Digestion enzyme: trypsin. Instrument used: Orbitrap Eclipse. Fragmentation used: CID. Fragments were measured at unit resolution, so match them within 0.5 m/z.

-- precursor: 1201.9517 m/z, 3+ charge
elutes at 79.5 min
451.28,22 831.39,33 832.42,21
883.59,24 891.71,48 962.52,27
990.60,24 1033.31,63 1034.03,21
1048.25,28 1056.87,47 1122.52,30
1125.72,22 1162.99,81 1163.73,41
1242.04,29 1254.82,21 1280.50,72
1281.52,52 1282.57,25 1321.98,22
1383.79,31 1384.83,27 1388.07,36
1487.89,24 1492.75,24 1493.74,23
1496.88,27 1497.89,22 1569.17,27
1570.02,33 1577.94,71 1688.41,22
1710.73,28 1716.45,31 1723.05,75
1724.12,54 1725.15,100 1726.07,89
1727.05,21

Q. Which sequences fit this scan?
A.
#1 (tmtpro)-YYAEMC(cam)ASPDQSDTALLEEELK(tmtpro)K(tmtpro) - very strong, 99%

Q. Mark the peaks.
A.
1162.99	y15++
1280.50	b8+
1281.52	b8+ isotope
891.71	y10++
1056.87	y13++
831.39	b4+
1383.79	y6+
1122.52	b6+
1242.04	y17++
1496.88	y7+
962.52	b5+ or b14++
1384.83	y6+ isotope
1492.75	b10+
883.59	y2+
1493.74	b10+ isotope
1125.72	y4+
1497.89	y7+ isotope
1321.98	y18++
451.28	y1+
1254.82	y5+
832.42	b4+ isotope